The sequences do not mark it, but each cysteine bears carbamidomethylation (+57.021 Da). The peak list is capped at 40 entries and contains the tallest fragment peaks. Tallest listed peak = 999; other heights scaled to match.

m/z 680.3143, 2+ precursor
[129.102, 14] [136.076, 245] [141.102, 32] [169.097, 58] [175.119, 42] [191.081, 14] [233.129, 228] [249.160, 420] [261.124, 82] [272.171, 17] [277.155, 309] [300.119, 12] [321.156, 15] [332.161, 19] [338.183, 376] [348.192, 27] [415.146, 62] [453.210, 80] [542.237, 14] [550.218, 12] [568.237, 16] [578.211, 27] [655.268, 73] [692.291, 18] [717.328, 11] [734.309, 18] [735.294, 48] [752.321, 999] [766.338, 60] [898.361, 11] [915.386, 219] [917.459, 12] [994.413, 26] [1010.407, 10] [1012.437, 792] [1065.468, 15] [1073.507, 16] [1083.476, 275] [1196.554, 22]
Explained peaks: {"136.08": "immonium Y", "141.10": "internal-AP-CO", "169.10": "internal-AP", "175.12": "y1", "233.13": "internal-PY-CO", "249.16": "a2", "261.12": "internal-PY", "277.16": "b2", "300.12": "internal-PSD", "321.16": "y2-NH3", "332.16": "internal-APY", "338.18": "y2", "348.19": "b3", "415.15": "internal-PSDD", "453.21": "y3", "542.24": "y9++", "568.24": "y4", "578.21": "internal-PSDDY", "655.27": "y5", "734.31": "y6-H2O", "735.29": "y6-NH3", "752.32": "y6", "898.36": "y7-NH3", "915.39": "y7", "1012.44": "y8", "1065.47": "y9-H2O", "1083.48": "y9", "1196.55": "y10"}
Match: YLAPYPSDDYR (very strong, 99%)
Molecular formula: C63H86N14O20
Calculated monoisotopic mass: 1358.6143 Da
Precursor error: -0.2 ppm
Cleavages seen: 10 of 10
Order not shown by the fragments: none

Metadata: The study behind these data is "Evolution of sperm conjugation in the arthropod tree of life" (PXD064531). Sample details: organism: Cuerna striata; material: spermatostyles (pooled from several males); extract: SDS-PAGE gel slice, in-gel tryptic digest; fraction: gel slice 2. For digestion, trypsin was used. Acquisition was done on Orbitrap Fusion Lumos.